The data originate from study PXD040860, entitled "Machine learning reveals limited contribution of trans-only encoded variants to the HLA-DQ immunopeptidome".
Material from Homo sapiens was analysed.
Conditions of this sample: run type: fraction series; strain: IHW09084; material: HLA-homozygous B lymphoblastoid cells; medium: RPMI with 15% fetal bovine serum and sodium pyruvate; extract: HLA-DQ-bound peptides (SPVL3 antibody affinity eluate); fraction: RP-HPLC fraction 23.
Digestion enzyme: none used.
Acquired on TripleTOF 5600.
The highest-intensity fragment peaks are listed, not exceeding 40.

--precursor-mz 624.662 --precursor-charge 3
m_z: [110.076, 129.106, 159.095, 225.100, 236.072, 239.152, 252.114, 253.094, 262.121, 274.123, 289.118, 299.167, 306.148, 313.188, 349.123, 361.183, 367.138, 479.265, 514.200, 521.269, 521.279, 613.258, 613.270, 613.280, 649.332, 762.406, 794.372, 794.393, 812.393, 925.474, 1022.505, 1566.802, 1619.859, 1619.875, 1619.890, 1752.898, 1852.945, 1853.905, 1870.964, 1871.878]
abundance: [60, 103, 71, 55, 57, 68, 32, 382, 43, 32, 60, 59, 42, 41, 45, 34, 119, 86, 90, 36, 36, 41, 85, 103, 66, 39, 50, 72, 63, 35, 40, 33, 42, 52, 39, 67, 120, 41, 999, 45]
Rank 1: DHNFVKAINAIQKSWT
ID confidence: confident, 99%
Molecular formula: C85H130N24O24 | Theoretical neutral mass: 1870.9690 Da | Bond coverage: 11 of 15 | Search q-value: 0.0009 | Protein's organism: Homo sapiens | Residues whose order the peaks leave open: D1-H2, K6-A7, N9-A10, K13-S14
Matched peaks: 306.148 is y2 +WT, 521.269 is y4 +KS, 649.332 is y5 +Q, 762.406 is y6 +I, 1619.890 is y14, 253.094 is b2 +DH, 367.138 is b3 +N, 514.200 is b4 +F, 613.270 is b5 +V, 812.393 is b7 +KA, 925.474 is b8 +I, 1566.802 is b14, 1752.898 is b15 +W, 349.123 is b3-18, 794.393 is b7-18, 1022.505 is b9-17, 225.100 is a2, 313.188 is int(AIQ), 361.183 is int(NFV)